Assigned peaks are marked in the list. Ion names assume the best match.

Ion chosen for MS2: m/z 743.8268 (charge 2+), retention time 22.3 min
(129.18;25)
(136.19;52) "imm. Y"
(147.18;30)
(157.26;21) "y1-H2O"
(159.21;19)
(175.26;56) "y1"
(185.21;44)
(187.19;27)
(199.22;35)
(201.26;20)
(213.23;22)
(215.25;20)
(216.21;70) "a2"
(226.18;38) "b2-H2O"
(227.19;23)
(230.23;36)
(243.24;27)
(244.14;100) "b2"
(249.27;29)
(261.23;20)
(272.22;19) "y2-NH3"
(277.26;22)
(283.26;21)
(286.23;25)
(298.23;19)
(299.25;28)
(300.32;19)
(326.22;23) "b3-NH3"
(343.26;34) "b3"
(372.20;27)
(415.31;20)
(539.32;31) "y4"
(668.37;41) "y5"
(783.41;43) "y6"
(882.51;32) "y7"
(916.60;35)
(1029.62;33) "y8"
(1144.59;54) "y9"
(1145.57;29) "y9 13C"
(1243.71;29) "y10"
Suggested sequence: NEVDFVDESYNR, probability 0.99
Modified residues: none
Chemical formula: C63H91N17O25
Explained intensity: 54%
Cleavages seen: 8 of 11
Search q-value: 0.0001
Protein: Microtubule-actin cross-linking factor 1 isoform X1 (LOC408779, A0A7M7MKD6)
Precursor neutral mass: 1485.639 Da

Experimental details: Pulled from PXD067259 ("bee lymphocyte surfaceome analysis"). Source organism: Apis mellifera. Sample details: material: hemocytes; extract: cell-surface tryptic shaving peptides. The protein sample was treated with trypsin for digestion. Peptides were fragmented with HCD and the spectra were recorded on Orbitrap Exploris 240. The fragment scans are low resolution (about ±0.5 m/z).